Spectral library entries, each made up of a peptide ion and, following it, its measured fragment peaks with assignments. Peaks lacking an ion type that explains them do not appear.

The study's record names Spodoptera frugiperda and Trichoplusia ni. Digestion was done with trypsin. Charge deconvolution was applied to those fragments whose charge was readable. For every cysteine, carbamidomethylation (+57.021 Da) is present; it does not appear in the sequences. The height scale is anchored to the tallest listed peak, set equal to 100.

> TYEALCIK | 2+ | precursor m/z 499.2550
129.102  3 y1-H2O
130.086  2 y1-NH3
133.043  2 imm C(cam)
136.076  16 imm Y
147.112  6 y1
201.087  2 internal-EA
237.123  100 a2
260.197  3 y2
265.118  16 b2
293.114  3 internal-YE
314.169  2 internal-EAL
345.157  5 internal-ALC
394.158  3 b3
420.229  13 y3
474.201  6 internal-EALC
533.315  8 y4
604.349  30 y5
715.383  9 y6-H2O
716.374  3 y6-NH3
733.392  75 y6
896.450  9 y7
Est. probability: 99%

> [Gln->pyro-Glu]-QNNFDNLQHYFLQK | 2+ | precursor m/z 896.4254
120.080  22 imm F
129.103  19 y1-H2O
147.113  23 y1
258.144  91 y2-NH3
275.170  28 y2
340.125  100 b3
388.255  39 y3
487.192  28 b4
835.443  67 y6
1094.472  47 b9
1404.604  37 b11
1791.840  95 parent
Est. probability: 99%

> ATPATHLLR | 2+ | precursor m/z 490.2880
141.102  4 internal-PA-CO
145.098  10 a2
169.096  5 internal-PA
173.092  5 b2
175.119  6 y1
270.145  1 b3
288.203  1 y2
320.200  6 y5++
355.719  3 y6++
401.287  4 y3
538.349  6 y4
639.395  16 y5
710.431  16 y6
789.476  10 y7-H2O
807.484  100 y7
Est. probability: 99%